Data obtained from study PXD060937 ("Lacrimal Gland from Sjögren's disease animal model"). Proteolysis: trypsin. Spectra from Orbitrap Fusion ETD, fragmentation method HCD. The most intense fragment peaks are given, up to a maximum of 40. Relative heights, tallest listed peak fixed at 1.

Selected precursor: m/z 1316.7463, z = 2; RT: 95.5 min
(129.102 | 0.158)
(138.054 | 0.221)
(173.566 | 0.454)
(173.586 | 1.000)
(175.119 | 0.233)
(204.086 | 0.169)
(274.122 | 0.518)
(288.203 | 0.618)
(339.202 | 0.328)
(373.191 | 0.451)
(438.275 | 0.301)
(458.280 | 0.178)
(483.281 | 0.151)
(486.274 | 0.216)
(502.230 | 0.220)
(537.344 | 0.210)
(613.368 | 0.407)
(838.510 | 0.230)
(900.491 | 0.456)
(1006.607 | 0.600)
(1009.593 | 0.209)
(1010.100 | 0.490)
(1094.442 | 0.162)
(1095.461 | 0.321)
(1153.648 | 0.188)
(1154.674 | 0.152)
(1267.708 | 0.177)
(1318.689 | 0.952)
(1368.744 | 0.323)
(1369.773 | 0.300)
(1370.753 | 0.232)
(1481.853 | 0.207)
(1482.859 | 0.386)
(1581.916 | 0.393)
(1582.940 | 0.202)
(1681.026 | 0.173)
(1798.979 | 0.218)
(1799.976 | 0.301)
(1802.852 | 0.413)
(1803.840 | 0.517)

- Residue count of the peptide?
  Length: 24 residues.

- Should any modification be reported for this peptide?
  The answer is no.

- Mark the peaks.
  175.12 y1; 274.12 b3; 288.20 y2; 339.20 internal PLQ; 373.19 b4; 438.28 internal PLQV; 458.28 a5; 486.27 b5; 537.34 internal PLQVV; 613.37 y5; 838.51 y7; 1006.61 y9; 1009.59 y18++; 1010.10 y18++ isotope; 1267.71 y11; 1481.85 y13

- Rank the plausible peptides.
  AMAVLEPLQVVITNFPAPKPLDIR - 99%

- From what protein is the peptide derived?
  Glutamine--tRNA ligase (Qars1, Q8BML9), residues 568 to 591.

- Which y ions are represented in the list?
  y1, y2, y5, y7, y9, y11, y13 and y18.

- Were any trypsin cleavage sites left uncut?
  Count: 0.